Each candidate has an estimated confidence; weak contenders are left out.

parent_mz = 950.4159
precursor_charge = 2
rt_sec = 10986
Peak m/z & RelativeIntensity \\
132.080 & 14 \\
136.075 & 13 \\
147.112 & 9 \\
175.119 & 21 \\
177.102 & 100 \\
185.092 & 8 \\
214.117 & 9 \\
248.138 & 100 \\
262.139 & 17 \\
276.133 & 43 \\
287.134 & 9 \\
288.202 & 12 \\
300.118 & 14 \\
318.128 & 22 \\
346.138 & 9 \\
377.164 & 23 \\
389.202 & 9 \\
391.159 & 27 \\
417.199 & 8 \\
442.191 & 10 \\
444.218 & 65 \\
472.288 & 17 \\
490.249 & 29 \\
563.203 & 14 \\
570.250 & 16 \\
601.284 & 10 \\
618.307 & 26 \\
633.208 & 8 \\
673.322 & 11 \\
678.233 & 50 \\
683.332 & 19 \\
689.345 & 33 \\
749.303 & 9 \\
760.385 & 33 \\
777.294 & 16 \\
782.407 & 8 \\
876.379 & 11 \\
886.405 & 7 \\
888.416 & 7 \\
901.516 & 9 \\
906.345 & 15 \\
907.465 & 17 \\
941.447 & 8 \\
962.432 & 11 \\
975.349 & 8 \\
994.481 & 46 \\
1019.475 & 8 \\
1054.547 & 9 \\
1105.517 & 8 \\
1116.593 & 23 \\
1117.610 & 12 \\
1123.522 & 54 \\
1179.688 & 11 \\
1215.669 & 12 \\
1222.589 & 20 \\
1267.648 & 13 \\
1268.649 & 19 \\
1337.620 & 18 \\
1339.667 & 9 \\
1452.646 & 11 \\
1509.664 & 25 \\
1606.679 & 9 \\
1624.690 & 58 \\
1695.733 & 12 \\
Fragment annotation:
y1: 147.112
a1: 177.102
a2: 248.138
y2: 262.139
b2: 276.133
y3: 377.164
b3: 391.159
y4: 490.249
b5: 563.203
y5-NH3: 601.284
y5: 618.307
b6: 678.233
y6: 689.345
y7: 760.385
b8: 906.345
y9: 994.481
y10-H2O: 1105.517
y10: 1123.522
y11: 1222.589
y12: 1337.620
y13: 1452.646
y14: 1509.664
y15-H2O: 1606.679
y15: 1624.690
y16: 1695.733
Sequences that fit:
1) [+57.0215]-FADGDDVESFAAQIDDK, favoured
Neutral mass: 1898.817 Da

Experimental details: Sample conditions: organism: Synechococcus; treatment: cyanophage infection. The digesting enzyme was trypsin. Measured on Q Exactive (HCD).